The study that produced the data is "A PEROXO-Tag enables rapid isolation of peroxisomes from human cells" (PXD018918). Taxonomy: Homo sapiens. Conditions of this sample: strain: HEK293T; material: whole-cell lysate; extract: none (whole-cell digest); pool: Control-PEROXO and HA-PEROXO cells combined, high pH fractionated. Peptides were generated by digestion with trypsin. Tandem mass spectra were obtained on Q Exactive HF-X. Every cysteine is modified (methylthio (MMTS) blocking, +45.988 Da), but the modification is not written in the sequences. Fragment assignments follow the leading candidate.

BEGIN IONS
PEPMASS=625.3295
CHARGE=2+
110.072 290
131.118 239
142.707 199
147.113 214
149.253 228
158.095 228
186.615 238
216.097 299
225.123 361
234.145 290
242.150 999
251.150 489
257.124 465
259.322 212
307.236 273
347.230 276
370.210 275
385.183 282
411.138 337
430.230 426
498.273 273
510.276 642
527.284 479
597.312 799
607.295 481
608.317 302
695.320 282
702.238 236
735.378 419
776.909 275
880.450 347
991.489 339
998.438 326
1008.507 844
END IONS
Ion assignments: 147.11: y1; 430.23: y4; 527.28: y5; 880.45: y8; 1008.51: y9; 242.15: b2; 370.21: b3; 498.27: b4; 735.38: y7-NH3; 991.49: y9-NH3; 225.12: b2-NH3; 608.32: b5-H2O; 257.12: internal QQ; 385.18: internal QQQ
Hits:
1. IQQQQPPPGEK: 0.99
Modifications: none | Theoretical neutral mass: 1248.6463 Da | Error: -1.4 ppm | Intensity explained: 48% | Organism: Homo sapiens